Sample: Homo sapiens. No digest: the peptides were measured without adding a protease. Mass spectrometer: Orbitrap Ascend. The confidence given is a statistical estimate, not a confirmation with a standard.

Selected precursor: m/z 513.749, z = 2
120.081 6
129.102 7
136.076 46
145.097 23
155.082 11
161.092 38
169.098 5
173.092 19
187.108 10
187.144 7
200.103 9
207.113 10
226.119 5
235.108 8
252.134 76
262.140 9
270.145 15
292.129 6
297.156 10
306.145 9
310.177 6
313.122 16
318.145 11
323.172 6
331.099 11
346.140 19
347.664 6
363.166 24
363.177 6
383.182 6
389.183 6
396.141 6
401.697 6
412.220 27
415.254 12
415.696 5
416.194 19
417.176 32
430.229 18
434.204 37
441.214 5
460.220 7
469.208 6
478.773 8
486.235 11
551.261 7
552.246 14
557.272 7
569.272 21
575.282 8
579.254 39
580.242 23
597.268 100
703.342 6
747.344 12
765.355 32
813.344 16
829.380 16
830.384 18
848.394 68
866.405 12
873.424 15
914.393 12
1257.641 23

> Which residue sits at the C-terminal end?
Alanine, written A.

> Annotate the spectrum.
161.092 = y2 | 262.140 = y3 | 430.229 = y5 | 200.103 = b2 | 363.166 = b3 | 434.204 = b4 | 597.268 = b5 | 765.355 = b7 | 866.405 = b8 | 412.220 = y5-18 | 575.282 = y6-18 | 346.140 = b3-17 | 416.194 = b4-18 | 417.176 = b4-17 | 579.254 = b5-18 | 580.242 = b5-17 | 747.344 = b7-18 | 848.394 = b8-18 | 569.272 = a5 | 145.097 = int. AT-28 | 155.082 = int. AT-18 | 169.098 = int. PA | 173.092 = int. AT | 207.113 = int. AY-28 | 235.108 = int. AY | 252.134 = int. PAT-18 | 270.145 = int. PAT | 306.145 = int. AYA | 469.208 = int. AYAY | 136.076 = Imm-Y

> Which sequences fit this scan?
- QAYAYPATAA - 99%

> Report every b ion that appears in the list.
b2, b3, b4, b5, b7 and b8.

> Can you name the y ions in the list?
y2, y3 and y5.